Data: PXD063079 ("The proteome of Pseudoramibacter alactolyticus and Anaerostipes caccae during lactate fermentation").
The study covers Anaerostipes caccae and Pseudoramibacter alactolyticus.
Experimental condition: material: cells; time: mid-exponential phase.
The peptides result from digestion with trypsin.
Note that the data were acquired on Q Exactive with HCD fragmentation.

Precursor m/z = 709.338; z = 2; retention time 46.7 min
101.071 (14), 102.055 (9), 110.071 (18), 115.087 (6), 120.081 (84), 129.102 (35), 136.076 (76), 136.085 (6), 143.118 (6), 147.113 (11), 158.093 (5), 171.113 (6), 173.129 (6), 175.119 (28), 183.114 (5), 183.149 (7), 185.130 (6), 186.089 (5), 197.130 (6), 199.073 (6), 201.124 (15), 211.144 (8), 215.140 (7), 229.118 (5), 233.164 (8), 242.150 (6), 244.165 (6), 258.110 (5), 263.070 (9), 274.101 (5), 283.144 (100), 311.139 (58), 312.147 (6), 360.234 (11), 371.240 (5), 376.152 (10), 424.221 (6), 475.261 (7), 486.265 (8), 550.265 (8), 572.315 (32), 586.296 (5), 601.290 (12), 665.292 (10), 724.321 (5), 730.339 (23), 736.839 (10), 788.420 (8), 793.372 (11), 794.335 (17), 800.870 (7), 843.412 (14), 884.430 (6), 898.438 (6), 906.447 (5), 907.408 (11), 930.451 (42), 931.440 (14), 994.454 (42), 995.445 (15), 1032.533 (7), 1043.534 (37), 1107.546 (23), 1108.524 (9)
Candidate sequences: {"FYLSLEDDLM(+15.99)R": 0.99}
Formula: C63H96N14O21S
Calculated mass: 1416.6595 Da
Bonds covered: 6 of 10
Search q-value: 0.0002
From protein: Protein translocase subunit SecA (secA, B0MH00)
Location: 557-567
Taxon: Anaerostipes caccae
Precursor neutral mass: 1416.661 Da
Order taken from the database: F1-Y2, S4-L5, D8-M10
Matched peaks:
175.119: y1
550.265: y4
665.292: y5
794.335: y6
994.454: y8
311.139: b2
424.221: b3
158.093: y1-NH3
371.240: y3-CH4SO
486.265: y4-CH4SO
601.290: y5-CH4SO
730.339: y6-CH4SO
930.451: y8-CH4SO
1043.534: y9-CH4SO
283.144: a2
173.129: internal-LS-CO
183.114: internal-LS-H2O
201.124: internal-LS
229.118: internal-DL
376.152: internal-DLM(+15.99)
102.055: Imm-E
120.081: Imm-F
136.076: Imm-Y